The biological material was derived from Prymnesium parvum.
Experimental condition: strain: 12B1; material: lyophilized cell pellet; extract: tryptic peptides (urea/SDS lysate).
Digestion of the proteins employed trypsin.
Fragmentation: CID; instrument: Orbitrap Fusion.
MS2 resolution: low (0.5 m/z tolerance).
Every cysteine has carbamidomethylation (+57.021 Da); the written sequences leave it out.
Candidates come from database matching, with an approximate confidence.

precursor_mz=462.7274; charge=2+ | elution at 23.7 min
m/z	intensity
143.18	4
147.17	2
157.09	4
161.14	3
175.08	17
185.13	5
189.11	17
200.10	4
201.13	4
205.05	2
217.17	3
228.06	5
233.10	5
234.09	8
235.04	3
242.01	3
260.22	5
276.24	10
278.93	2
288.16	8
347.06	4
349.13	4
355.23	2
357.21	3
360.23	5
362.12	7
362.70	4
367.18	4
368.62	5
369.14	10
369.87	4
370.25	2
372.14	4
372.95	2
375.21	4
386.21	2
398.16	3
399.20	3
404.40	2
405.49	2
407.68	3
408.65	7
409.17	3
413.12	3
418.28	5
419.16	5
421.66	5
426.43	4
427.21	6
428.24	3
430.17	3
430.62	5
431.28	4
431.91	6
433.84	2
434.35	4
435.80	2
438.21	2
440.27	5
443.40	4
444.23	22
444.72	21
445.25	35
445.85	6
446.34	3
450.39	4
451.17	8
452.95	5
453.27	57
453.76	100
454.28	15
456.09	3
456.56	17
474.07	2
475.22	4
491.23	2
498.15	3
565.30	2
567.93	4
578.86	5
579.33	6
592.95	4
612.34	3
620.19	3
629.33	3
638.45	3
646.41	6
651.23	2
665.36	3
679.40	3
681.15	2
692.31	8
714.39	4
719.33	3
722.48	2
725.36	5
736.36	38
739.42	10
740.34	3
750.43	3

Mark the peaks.
  175.08 y1
  189.11 b2
  228.06 b3-H2O
  288.16 y2
  369.14 y6 2+
  451.17 y3
  453.76 p-H2O 2+
  474.07 b5
  565.30 y4
  620.19 b6-NH3
  736.36 y6

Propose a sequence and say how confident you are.
STGNNYLR
Reliability: secure
Lower-ranked matches: none

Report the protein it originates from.
Charged multivesicular body protein 1a (AB1Y20_003228, A0AB34JCF0), residues 68 to 75.

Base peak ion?
Peak m/z 453.76 -> p-H2O 2+: the whole peptide after loss of water.